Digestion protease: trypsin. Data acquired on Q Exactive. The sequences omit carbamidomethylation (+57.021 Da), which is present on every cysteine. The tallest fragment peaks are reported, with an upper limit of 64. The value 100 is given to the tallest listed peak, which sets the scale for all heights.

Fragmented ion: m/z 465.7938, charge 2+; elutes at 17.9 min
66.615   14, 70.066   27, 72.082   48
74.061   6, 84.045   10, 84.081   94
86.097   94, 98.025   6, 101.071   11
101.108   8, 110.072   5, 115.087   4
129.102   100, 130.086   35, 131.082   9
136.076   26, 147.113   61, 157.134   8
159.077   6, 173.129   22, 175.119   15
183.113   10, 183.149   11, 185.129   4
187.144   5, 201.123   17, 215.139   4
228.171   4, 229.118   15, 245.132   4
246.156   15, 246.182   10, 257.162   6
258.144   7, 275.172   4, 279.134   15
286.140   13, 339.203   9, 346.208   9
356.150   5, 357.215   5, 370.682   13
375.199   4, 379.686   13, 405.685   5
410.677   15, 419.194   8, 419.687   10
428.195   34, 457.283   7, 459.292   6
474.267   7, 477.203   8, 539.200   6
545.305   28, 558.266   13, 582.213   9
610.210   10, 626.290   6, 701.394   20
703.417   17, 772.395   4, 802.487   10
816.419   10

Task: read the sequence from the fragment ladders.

The neutral mass is 929.573 Da for the 2+ precursor at m/z 465.7938.

y ladder as read from the C-terminus, with water plus a proton (19.018) as the base:
y1 147.113: +128.095 = K
y2 275.172: +128.059 = Q
y3 346.208: +71.036 = A
y4 459.292: +113.084 = L/I
y6 703.417: +244.125 = a gap (could be F + P, or L/I + M, in either order)
y7 802.487: +99.070 = V
Beyond the last y ion, up to the whole peptide (MH+): 128.09 = K

Putting the steps together: KV[244.125 Da]LAQK. This is not a full sequence. L is written for L/I.

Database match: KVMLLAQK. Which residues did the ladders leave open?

244.125 = ML (calculated 244.125)
Whole peptide: calculated 929.573 Da, measured 929.573.

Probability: 99%
What each peak is: 72.08: V immonium, 84.05: Q-NH3 immonium, 84.08: K-NH3 immonium, 86.10: L/I immonium, 101.07: Q immonium, 101.11: a1, 129.10: y1-H2O, 130.09: y1-NH3, 147.11: y1, 228.17: b2, 257.16: y2-H2O, 258.14: y2-NH3, 275.17: y2, 346.21: y3, 457.28: p-NH3++, 459.29: y4, 703.42: y6, 802.49: y7